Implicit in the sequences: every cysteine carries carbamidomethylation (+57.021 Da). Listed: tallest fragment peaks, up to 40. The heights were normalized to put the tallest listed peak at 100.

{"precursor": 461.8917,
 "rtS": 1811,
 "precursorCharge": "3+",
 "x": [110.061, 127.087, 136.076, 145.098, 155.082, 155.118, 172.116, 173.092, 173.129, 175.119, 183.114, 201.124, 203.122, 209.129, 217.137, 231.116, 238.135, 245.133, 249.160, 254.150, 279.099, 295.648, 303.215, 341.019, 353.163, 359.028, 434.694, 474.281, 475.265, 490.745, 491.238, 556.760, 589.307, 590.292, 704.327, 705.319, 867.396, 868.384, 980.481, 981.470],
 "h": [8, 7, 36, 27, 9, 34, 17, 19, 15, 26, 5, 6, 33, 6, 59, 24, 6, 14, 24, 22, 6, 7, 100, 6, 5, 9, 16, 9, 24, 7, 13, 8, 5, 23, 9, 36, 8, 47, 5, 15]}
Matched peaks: 175.12 -> y1+ +R; 303.22 -> y2+ +K; 475.27 -> y4+ +GN(deam); 238.14 -> y4++; 590.29 -> y5+ +D; 295.65 -> y5++; 705.32 -> y6+ +D; 353.16 -> y6++; 868.38 -> y7+ +Y; 434.69 -> y7++; 981.47 -> y8+ +L; 491.24 -> y8++; 556.76 -> y9++ +M; 173.09 -> b2+ +AT; 155.08 -> b2-H2O+; 254.15 -> b3-H2O+; 145.10 -> a2+; 173.13 -> internal-TV-CO; 183.11 -> internal-TV-H2O; 201.12 -> internal-TV; 203.12 -> internal-VM-CO; 217.14 -> internal-ML-CO; 231.12 -> internal-VM; 245.13 -> internal-ML; 279.10 -> internal-YD; 136.08 -> Y immonium
Peptide call: ATVMLYDDGN(deam)KR (confident)
Elemental formula: C58H94N16O21S | Calculated mass: 1382.6500 Da | Share of listed intensity explained: 80% | Bonds covered: 9 of 11 | Protein: Vasodilator-stimulated phosphoprotein (VASP, P50552) | Residues: 11-22 | Organism: Homo sapiens

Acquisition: Sampled organism(s): Homo sapiens. The proteins underwent trypsin digestion. Fragmentation by HCD.